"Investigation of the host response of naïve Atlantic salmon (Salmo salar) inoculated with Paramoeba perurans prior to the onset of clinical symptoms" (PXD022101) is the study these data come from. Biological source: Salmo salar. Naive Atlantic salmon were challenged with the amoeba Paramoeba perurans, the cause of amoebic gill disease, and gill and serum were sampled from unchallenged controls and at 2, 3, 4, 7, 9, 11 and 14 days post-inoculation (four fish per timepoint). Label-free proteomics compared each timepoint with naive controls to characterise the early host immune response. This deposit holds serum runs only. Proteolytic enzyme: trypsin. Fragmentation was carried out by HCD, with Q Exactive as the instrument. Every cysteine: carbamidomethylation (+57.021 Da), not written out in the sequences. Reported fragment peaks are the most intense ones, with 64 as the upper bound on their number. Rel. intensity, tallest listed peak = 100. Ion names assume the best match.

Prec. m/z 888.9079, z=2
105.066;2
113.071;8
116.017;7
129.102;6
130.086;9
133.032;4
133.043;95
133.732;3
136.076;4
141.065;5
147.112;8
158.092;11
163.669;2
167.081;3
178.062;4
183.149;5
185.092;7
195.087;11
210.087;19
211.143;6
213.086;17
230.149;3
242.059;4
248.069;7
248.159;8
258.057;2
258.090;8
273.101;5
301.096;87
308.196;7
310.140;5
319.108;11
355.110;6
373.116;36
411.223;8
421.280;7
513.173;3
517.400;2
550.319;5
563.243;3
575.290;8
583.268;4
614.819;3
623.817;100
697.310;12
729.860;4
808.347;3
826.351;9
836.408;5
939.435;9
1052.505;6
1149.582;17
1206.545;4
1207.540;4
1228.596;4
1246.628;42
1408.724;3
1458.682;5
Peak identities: y(1) 147.112, y(2) 248.159, y(3) 411.223, y(5) 583.268, y(6) 697.310, y(7) 826.351, y(8) 939.435, y(9) 1052.505, y(10) 1149.582, y(10)^2+ 575.290, y(11) 1246.628, y(11)^2+ 623.817, y(13) 1458.682, y(13)^2+ 729.860, b(3) 319.108, y(1)-H2O 129.102, y(1)-NH3 130.086, y(2)-H2O 230.149, y(7)-H2O 808.347, y(11)-H2O 1228.596, y(11)-H2O^2+ 614.819, b(2)-H2O 141.065, b(3)-H2O 301.096, b(5)-H2O 513.173, int PI-CO 183.149, int PD-CO 185.092, int PI 211.143, int PD 213.086, int SC 248.069, int CP 258.090, int PPI 308.196, int PDP 310.140, int CPD 373.116, int PPII 421.280, int PPIIE 550.319, imm. C(cam) 133.043, imm. Y 136.076
Possible sequences: {"ASCPDPPIIENGDYTK": "confident"}
Mods: only the fixed ones | Theoretical neutral mass: 1775.8036 Da | Cleavages seen: 11 of 15 | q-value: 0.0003 | Order taken from the database: A1-C3, P4-D5, G12-D13